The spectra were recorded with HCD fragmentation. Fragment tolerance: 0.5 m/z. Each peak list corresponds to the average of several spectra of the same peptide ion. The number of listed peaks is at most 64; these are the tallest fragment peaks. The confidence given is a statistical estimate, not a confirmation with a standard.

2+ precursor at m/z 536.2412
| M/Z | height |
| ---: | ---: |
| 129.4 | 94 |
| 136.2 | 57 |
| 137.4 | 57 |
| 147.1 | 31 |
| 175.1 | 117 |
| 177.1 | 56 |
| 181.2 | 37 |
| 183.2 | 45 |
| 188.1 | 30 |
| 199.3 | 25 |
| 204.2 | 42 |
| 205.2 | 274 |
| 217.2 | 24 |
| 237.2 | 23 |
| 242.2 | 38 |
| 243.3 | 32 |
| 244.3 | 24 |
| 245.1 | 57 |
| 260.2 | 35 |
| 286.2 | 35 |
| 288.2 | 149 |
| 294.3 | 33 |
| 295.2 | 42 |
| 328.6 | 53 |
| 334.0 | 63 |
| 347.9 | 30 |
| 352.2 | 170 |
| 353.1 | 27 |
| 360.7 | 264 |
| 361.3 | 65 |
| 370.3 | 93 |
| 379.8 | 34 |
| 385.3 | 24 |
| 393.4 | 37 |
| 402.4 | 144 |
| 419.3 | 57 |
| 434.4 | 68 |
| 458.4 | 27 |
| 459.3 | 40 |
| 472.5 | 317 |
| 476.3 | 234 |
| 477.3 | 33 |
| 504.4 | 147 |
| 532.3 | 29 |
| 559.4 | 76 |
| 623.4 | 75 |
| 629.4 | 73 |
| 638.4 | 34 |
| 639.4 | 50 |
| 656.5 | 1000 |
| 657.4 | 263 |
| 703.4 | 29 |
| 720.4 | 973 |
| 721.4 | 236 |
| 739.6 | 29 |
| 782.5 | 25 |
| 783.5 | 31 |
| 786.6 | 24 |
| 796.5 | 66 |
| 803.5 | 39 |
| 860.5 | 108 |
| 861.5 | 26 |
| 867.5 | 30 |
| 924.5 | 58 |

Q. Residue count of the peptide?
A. 9 residues.

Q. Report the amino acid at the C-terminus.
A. R, arginine.

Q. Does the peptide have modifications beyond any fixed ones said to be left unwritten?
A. Yes, report oxidation on M3 and oxidation on M5.

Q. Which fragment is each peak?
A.
y(1) +R: 175.1
y(3) +PF: 419.3
y(4) +G: 476.3
y(5) +M(ox): 623.4
y(6) +P: 720.4
y(6)^2+: 360.7
y(7) +M(ox): 867.5
y(8) +G: 924.5
b(2) +FG: 205.2
b(3) +M(ox): 352.2
y(3)-NH3: 402.4
y(4)-NH3: 459.3
y(6)-NH3: 703.4
a(2): 177.1
b(3) isotope: 353.1
y(4) isotope: 477.3
y(6) isotope: 721.4

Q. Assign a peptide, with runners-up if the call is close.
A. FGM(ox)PM(ox)GPFR, confident, 99%

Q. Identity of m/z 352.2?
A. m/z 352.2 is assigned as b(3), that is, the first 3 residues (FGM), charge 1+.

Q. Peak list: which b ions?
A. b2 and b3.